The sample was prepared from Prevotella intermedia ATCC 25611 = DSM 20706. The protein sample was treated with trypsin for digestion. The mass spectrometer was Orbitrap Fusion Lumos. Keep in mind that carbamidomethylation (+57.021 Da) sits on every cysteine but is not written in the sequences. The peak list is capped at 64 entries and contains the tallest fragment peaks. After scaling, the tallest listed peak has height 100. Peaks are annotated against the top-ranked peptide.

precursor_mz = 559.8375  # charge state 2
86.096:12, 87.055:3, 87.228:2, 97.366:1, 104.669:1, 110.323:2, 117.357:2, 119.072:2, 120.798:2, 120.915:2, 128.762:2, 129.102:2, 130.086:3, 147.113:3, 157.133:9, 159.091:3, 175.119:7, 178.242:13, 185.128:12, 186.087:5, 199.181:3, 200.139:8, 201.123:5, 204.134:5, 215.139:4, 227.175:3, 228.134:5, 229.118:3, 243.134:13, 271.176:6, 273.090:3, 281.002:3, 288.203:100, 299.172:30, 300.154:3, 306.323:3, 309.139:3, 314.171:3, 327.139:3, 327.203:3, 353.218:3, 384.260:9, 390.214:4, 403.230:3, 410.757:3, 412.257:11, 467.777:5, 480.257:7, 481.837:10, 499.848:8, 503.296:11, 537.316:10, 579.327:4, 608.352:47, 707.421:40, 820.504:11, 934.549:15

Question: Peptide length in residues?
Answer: The peptide has 10 residues.

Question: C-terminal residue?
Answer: Residue: lysine (K).

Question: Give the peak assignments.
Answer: 86.096 immonium L/I, 87.055 immonium N, 129.102 y1-H2O, 130.086 y1-NH3, 147.113 y1, 157.133 a2, 185.128 b2, 186.087 AN internal, 200.139 NL-CO internal, 228.134 NL internal, 271.176 a3, 299.172 b3, 327.203 NLV internal, 384.260 a4, 410.757 y7^2+, 412.257 b4, 467.777 y8^2+, 503.296 y9^2+, 537.316 y4, 608.352 y5, 707.421 y6, 820.504 y7, 934.549 y8

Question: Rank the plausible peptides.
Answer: LANLVASFRK
Reliability: almost certain

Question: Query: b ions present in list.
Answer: b2, b3 and b4.

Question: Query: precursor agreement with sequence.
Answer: The mass error is -0.3 ppm, as the calculated m/z is 559.8377.

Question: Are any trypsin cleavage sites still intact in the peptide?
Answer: After R9; 1 in total.

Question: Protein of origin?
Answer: Aspartate ammonia-lyase (aspA, A0A2D3L7E9), residues 171 to 180.